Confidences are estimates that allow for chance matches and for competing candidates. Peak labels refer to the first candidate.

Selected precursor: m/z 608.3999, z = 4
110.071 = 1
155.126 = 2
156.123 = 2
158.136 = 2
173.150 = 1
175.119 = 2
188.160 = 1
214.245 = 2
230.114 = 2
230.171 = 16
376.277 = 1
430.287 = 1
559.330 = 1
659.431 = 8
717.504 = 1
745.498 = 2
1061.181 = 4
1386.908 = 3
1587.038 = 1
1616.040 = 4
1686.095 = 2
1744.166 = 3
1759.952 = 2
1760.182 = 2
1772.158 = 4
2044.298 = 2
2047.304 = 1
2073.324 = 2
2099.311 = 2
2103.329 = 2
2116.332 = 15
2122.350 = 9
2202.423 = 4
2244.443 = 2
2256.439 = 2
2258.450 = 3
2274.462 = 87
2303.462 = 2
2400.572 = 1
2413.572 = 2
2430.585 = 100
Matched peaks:
  376.277 y1+ +K[TMT6plex]
  659.431 y4+ +PVS
  1686.095 y9+
  745.498 b3+ +[TMT6plex]-AK[TMT6plex]S
  1772.158 b8+
  717.504 a3+
  1744.166 a8+
  2430.585 p+
  230.171 tag ion
First choice: [TMT6plex]-AK[TMT6plex]SPSQK[TMT6plex]K[TMT6plex]PVSK[TMT6plex] (confidence 90%)
Modified residues: a TMT 6/10/11-plex tag on the N-terminus, a TMT 6/10/11-plex tag on K2, a TMT 6/10/11-plex tag on K7, a TMT 6/10/11-plex tag on K8 and a TMT 6/10/11-plex tag on K12; Formula: C96[13C]20H201N22[15N]5O27; Theoretical neutral mass: 2429.5708 Da; Share of listed intensity explained: 45%; Bonds covered: 3 of 11; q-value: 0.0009

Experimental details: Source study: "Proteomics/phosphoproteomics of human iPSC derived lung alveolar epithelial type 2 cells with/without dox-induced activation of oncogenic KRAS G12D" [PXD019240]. The sample analysed here came from Homo sapiens. Sample details: strain: iPSC line with NKX2-1 GFP and SFTPC tdTomato reporters; material: iPSC-derived alveolar epithelial type 2 cells; genotype: doxycycline-inducible KRAS G12D in AAVS1; extract: whole proteome; tmt mix: doxycycline vs vehicle. The digestion used trypsin. The instrument was Q Exactive HF-X. Multiply charged fragments may be listed at their singly charged m/z, since the data were charge-deconvoluted.